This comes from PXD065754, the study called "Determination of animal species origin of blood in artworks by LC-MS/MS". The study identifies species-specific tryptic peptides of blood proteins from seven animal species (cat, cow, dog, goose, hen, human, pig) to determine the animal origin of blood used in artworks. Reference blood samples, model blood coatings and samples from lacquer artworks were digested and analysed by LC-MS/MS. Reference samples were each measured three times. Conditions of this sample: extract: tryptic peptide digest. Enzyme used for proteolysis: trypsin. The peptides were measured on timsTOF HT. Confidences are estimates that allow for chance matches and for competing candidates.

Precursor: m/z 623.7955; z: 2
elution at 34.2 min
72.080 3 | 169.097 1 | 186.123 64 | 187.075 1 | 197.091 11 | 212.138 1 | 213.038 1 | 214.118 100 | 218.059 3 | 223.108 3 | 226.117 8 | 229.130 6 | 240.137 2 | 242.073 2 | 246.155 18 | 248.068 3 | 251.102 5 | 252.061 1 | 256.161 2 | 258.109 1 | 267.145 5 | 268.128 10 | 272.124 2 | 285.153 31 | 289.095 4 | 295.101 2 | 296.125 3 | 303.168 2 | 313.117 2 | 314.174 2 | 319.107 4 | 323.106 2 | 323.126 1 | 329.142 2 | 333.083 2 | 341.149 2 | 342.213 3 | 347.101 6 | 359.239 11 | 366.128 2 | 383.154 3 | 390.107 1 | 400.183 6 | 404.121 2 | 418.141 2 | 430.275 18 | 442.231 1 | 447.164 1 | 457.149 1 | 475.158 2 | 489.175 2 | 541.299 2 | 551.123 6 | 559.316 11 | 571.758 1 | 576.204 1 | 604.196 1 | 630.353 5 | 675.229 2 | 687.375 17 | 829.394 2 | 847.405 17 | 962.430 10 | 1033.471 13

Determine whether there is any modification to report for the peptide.
Yes, carbamidomethylation on C5.

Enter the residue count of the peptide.
12 residues in total.

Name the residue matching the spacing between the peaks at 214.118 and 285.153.
Taking the difference yields 71.035, in agreement with alanine (A), residue mass 71.037.

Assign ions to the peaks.
246.16 (y2 +AR) | 359.24 (y3 +L) | 430.28 (y4 +A) | 559.32 (y5 +E) | 630.35 (y6 +A) | 687.38 (y7 +G) | 847.41 (y8 +C(cam)) | 962.43 (y9 +D) | 1033.47 (y10 +A) | 214.12 (b2 +NV) | 285.15 (b3 +A) | 400.18 (b4 +D) | 229.13 (y2-NH3) | 342.21 (y3-NH3) | 829.39 (y8-H2O) | 197.09 (b2-NH3) | 267.15 (b3-H2O) | 268.13 (b3-NH3) | 383.15 (b4-NH3) | 186.12 (a2) | 218.06 (C(cam)G internal) | 258.11 (GAE internal) | 272.12 (AEA internal) | 289.10 (C(cam)GA internal) | 329.14 (GAEA internal) | 333.08 (DC(cam)G internal) | 347.10 (ADC(cam) internal) | 404.12 (ADC(cam)G internal) | 418.14 (C(cam)GAE internal) | 72.08 (imm V)

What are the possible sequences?
NVADC(cam)GAEALAR
P(correct): 0.99

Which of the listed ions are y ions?
y2, y3, y4, y5, y6, y7, y8, y9 and y10.

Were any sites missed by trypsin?
Count: 0.

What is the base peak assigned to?
m/z 214.118: b2, the first 2 residues (NV), charge 1+.